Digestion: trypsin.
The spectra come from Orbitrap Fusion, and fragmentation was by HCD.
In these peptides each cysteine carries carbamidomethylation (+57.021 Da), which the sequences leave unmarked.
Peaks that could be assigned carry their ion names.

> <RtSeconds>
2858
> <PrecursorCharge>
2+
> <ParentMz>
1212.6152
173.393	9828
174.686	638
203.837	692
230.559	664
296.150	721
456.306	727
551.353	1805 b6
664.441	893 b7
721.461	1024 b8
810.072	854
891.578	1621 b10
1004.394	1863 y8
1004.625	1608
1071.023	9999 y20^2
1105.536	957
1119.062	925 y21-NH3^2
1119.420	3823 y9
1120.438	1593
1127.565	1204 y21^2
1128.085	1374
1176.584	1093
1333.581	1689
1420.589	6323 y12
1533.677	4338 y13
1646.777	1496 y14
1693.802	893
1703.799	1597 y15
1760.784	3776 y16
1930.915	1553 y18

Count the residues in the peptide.
Its length is 23 residues.

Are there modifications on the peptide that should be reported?
Yes, record deamidation on N15.

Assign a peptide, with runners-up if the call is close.
VALPLGLGGLISTIN[+0.9840]CFSSTSCR
Probability correct: 99%

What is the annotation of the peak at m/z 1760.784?
m/z 1760.784 is y16: the last 16 residues (GGLISTINCFSSTSCR), charge 1+.

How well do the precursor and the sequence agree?
The theoretical value, m/z 1212.6167, yields a relative error of -1.2 ppm.

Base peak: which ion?
m/z 1071.023 is identified as y20^2, representing the last 20 residues (PLGLGGLISTINCFSSTSCR), charge 2+.

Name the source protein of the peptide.
Ycf48-like protein (hcf1361, A0A0D8FWB3), residues 67 to 89.